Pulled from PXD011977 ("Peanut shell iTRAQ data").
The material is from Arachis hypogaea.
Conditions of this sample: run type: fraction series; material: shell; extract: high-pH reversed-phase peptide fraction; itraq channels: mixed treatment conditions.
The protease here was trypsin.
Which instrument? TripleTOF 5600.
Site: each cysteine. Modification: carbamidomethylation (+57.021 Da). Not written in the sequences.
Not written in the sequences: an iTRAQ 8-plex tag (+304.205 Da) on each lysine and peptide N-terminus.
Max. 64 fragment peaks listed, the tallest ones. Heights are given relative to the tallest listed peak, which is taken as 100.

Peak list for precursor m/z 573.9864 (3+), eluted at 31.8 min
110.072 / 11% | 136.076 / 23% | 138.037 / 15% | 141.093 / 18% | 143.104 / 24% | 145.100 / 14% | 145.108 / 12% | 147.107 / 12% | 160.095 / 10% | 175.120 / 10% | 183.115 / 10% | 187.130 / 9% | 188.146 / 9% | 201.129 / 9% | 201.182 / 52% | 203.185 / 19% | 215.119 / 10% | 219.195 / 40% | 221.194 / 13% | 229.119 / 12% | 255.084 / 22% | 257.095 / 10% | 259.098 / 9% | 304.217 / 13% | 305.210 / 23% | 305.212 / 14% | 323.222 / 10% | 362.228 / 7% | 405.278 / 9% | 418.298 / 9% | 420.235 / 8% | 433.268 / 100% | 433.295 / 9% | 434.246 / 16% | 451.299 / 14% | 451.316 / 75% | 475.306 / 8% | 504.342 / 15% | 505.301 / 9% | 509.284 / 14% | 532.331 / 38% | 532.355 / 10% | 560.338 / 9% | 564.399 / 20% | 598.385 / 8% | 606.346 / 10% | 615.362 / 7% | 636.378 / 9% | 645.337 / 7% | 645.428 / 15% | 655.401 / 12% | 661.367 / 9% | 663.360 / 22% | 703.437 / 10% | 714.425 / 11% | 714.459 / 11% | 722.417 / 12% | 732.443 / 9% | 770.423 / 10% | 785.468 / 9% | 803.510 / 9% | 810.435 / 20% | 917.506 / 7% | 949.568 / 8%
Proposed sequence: QVISAFDGFK [99%]
Modified residues: only the fixed ones; Formula: C66[13C]14H126N18[15N]2O21; Calculated monoisotopic mass: 1718.9817 Da; Error: -25.7 ppm; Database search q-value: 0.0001; Protein's organism: Arachis hypogaea; Observed mass: 1718.937 Da; Stretches of unproven order: none
Peak assignments:
ion	m/z
tag ion	305.210
a1	405.278
b1	433.268
y1	451.316
a2	504.342
b2	532.331
y2	598.385
b3	645.428
y3	655.401
b4-H2O	714.459
b4	732.443
y4	770.423
b5-H2O	785.468
y5	917.506